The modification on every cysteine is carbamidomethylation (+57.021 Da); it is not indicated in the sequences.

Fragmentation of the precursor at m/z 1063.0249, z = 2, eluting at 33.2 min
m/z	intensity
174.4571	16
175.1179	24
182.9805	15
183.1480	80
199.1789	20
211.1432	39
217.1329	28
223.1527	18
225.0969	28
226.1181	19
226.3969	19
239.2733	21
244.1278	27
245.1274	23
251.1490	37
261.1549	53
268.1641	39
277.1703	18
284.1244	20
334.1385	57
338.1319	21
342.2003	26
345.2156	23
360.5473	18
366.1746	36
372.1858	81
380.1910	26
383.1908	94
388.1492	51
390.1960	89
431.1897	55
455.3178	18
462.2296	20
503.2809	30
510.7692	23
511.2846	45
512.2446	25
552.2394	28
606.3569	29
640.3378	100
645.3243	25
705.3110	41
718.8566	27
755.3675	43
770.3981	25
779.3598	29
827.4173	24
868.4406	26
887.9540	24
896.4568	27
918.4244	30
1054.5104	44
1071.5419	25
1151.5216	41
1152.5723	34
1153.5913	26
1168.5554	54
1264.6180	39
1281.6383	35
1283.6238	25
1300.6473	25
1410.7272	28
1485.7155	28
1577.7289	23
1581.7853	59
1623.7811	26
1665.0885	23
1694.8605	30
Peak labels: [(640.34, "y5"), (383.19, "int(PIGD)"), (390.20, "y3"), (372.19, "y3-H2O"), (183.15, "int(PI-CO)"), (1581.79, "y14"), (334.14, "b3"), (431.19, "b4"), (1168.56, "y10"), (261.15, "y2"), (511.28, "int(PIGDK)"), (1054.51, "y9"), (755.37, "y6"), (1151.52, "y10-NH3"), (211.14, "int(PI)"), (1264.62, "y11-NH3"), (268.16, "int(PIG)"), (251.15, "int(HI)"), (366.17, "int(IDH)"), (1281.64, "y11"), (503.28, "y4"), (1694.86, "y15"), (1485.72, "b14"), (217.13, "int(FP-CO)"), (244.13, "y2-NH3"), (896.46, "y16++"), (868.44, "y7"), (380.19, "int(HIE)"), (1071.54, "b10"), (887.95, "y16-NH3++"), (245.13, "int(FP)"), (223.15, "int(HI-CO)")]
Call: ADFPIGDKLNGEIDHIENK
Chance of being right: 99%
Chemical formula: C93H145N25O32 | Matched intensity: 62% | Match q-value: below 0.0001 | Protein: Fused isobutyryl-CoA mutase (icmF, A5FHG1) | Position in protein: 143-161 | Measured neutral mass: 2124.035 Da

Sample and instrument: The biological source of the sample is Flavobacterium johnsoniae UW101. Sample conditions: strain: UW101; material: soluble fraction; extract: SDS-PAGE gel bands, trypsin digest. The proteins were cleaved with trypsin. The measurements were made on Orbitrap Fusion Lumos.